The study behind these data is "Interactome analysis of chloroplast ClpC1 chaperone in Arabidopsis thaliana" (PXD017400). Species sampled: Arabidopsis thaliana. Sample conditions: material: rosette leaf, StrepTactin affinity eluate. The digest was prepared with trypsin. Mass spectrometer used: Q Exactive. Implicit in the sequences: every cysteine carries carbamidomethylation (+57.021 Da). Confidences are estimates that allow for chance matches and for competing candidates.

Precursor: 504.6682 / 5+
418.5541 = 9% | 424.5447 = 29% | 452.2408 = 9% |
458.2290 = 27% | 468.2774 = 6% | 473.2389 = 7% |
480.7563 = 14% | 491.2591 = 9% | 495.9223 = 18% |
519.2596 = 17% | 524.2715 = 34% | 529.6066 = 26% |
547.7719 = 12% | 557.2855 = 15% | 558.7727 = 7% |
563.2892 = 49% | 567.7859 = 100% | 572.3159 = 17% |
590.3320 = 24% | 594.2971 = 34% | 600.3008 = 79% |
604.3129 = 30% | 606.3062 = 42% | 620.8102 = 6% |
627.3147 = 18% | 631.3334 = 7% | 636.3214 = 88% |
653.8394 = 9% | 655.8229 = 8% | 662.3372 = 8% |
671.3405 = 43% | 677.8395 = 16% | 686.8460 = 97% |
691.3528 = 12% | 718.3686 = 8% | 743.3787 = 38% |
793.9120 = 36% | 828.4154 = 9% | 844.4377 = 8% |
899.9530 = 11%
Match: VKFNTLETTLTHSSGPASYGRPR
Match probability: 99%
Could also be: none close
Mods: none
Calculated mass: 2518.2928 Da
Intensity explained: 71%
Backbone bonds with an ion: 11 of 22
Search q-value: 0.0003
Measured neutral mass: 2518.305 Da
Ions assigned: 452.2408 [y8 2+], 480.7563 [y9 2+], 524.2715 [y10 2+], 567.7859 [y11 2+], 636.3214 [y12 2+], 424.5447 [y12 3+], 686.8460 [y13 2+], 458.2290 [y13 3+], 743.3787 [y14 2+], 495.9223 [y14 3+], 793.9120 [y15 2+], 529.6066 [y15 3+], 844.4377 [y16 2+], 563.2892 [y16 3+], 606.3062 [y17 3+], 590.3320 [b5], 631.3334 [y5-NH3], 718.3686 [y6-NH3], 558.7727 [y11-H2O 2+], 627.3147 [y12-H2O 2+], 677.8395 [y13-H2O 2+], 899.9530 [y17-H2O 2+], 572.3159 [b5-H2O], 491.2591 [KFNT internal]